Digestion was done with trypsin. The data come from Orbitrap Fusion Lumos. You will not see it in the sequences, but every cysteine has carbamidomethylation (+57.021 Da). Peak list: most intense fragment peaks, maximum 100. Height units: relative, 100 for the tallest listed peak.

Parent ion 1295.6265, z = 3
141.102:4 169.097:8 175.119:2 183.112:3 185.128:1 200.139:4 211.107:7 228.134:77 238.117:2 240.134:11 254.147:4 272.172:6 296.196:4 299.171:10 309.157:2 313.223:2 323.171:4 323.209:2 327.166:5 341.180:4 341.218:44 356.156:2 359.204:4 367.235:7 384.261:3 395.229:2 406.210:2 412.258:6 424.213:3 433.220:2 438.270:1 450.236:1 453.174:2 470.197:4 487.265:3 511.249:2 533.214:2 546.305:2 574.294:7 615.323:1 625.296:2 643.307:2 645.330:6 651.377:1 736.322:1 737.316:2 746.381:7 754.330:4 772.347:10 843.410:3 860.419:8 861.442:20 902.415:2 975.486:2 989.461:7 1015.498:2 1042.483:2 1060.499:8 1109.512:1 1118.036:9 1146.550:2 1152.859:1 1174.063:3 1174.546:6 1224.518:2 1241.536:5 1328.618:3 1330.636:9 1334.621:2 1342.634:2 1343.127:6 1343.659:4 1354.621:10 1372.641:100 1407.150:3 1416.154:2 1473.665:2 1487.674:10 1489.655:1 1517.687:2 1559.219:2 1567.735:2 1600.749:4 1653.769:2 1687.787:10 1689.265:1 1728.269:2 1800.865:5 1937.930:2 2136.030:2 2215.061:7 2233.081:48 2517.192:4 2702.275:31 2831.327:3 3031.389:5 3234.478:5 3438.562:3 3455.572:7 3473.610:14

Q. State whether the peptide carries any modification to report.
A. No.

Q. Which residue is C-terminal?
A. The residue is arginine (R).

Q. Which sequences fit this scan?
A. LNLAPAATTSNEPSGNNPPTHLSLDPTNAENTASQSPR, probability 0.99

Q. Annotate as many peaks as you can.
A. [(1372.641, "y13"), (228.134, "b2"), (2233.081, "y21"), (341.218, "b3"), (2702.275, "y26"), (3473.610, "y34"), (240.134, "APA internal"), (1487.674, "y14"), (1687.787, "y16"), (1354.621, "y13-H2O"), (299.171, "NLA internal"), (860.419, "y8"), (169.097, "AP internal"), (1060.499, "y10"), (574.294, "y5"), (2215.061, "y21-H2O"), (211.107, "b2-NH3"), (3455.572, "y34-H2O"), (989.461, "y9"), (746.381, "y7"), (1343.127, "y26-NH3++"), (645.330, "y6"), (1174.546, "y11"), (412.258, "b4"), (272.172, "y2"), (3234.478, "y31"), (1800.865, "y17"), (470.197, "PSGNN internal"), (141.102, "AP-CO internal"), (200.139, "a2"), (341.180, "PAAT internal"), (323.171, "y6++"), (1600.749, "y15"), (359.204, "y3"), (1174.063, "y22++"), (487.265, "y4"), (2831.327, "y27"), (1407.150, "y27-H2O++"), (384.261, "a4"), (2136.030, "y20"), (433.220, "PPTH internal"), (546.305, "PPTHL internal"), (1937.930, "y18"), (313.223, "a3"), (309.157, "NPP internal"), (1042.483, "y10-H2O"), (356.156, "PSGN internal"), (395.229, "b4-NH3"), (323.209, "b3-H2O"), (175.119, "y1"), (1342.634, "y26-H2O++"), (1416.154, "y27++"), (651.377, "b7"), (185.128, "LA internal")]

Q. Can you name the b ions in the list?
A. b2, b3, b4 and b7.

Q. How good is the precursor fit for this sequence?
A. The mass error is +0.1 ppm, as the calculated m/z is 1295.6264.